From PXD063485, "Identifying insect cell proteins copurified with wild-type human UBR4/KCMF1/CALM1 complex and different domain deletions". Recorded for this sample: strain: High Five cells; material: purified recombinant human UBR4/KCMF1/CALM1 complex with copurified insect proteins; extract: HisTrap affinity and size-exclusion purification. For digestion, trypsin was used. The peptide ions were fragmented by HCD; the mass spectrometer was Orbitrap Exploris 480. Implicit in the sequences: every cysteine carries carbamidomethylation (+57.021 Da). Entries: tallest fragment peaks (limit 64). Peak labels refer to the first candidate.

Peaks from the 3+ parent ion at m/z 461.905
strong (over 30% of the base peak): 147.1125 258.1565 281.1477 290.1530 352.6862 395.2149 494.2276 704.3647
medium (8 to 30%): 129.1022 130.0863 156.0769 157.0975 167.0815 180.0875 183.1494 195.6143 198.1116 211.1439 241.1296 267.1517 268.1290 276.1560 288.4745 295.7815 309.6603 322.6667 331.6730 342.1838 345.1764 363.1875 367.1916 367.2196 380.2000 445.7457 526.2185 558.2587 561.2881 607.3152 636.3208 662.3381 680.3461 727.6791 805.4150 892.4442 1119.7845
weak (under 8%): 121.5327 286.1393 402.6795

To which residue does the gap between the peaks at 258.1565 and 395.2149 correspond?
The gap is 137.0584, which matches histidine (H), residue mass 137.0589.

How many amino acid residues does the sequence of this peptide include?
A total of 12 residues.

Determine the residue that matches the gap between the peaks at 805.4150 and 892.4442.
For a gap of 87.0292, the match is serine (S), with residue mass 87.0320.

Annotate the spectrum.
- y(1)+, 147.1125
- y(2)+, 276.1560
- y(3)+, 363.1875
- y(4)+, 494.2276
- y(5)+, 607.3152
- y(6)+, 704.3647
- y(6)++, 352.6862
- y(7)+, 805.4150
- y(8)+, 892.4442
- b(2)+, 258.1565
- b(3)+, 395.2149
- b(3)++, 198.1116
- b(5)++, 290.1530
- b(6)+, 680.3461
- b(8)++, 445.7457
- y(1)-H2O+, 129.1022
- y(1)-NH3+, 130.0863
- y(3)-H2O+, 345.1764
- b(2)-NH3+, 241.1296
- b(5)-H2O+, 561.2881
- b(5)-H2O++, 281.1477
- b(6)-H2O+, 662.3381
- b(6)-H2O++, 331.6730
- b(7)-H2O++, 380.2000
- a(3)+, 367.2196
- PL-CO internal, 183.1494
- PL internal, 211.1439
- PST-H2O internal, 268.1290
- PST internal, 286.1393
- PLM internal, 342.1838
- PLMSE internal, 558.2587

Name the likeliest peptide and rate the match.
  TRHPSTPLMSEK (0.99)

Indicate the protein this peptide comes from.
BRCA2-interacting transcriptional repressor EMSY (LOC113493186, A0A7E5VEX5), residues 466 to 477.

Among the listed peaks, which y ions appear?
y1, y2, y3, y4, y5, y6, y7 and y8.

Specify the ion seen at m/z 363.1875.
Ion y(3)+ is the peak at m/z 363.1875: the last 3 residues (SEK), charge 1+.

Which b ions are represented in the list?
b2, b3, b5, b6 and b8.